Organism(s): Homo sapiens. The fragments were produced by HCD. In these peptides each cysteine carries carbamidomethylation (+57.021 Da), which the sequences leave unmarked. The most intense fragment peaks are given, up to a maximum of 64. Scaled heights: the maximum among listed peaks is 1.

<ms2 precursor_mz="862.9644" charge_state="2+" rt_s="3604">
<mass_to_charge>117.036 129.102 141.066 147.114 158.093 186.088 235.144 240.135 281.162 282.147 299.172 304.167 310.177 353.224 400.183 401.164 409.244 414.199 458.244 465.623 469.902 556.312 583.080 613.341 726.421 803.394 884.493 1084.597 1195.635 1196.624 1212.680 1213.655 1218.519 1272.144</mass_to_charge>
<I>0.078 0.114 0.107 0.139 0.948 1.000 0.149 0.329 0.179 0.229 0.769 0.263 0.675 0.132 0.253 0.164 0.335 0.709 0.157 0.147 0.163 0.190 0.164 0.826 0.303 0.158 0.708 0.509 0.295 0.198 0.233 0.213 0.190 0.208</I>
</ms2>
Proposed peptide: NALDVQSLSALGFVYK, probability 0.99
Chemical formula: C79H125N19O24
Mass error: -0.1 ppm
Intensity explained: 75%
Protein match: Interferon-induced protein with tetratricopeptide repeats 5 (IFIT5, Q13325)
Taxon: Homo sapiens
Residues whose order the peaks leave open: N1-A2, S7-L8, S9-A10
Marked peaks: 147.114 [y1] | 310.177 [y2] | 409.244 [y3] | 556.312 [y4] | 613.341 [y5] | 726.421 [y6] | 884.493 [y8] | 1084.597 [y10] | 1212.680 [y11] | 186.088 [b2] | 299.172 [b3] | 414.199 [b4] | 129.102 [y1-H2O] | 1195.635 [y11-NH3] | 281.162 [b3-H2O] | 282.147 [b3-NH3] | 158.093 [a2] | 304.167 [internal GFV]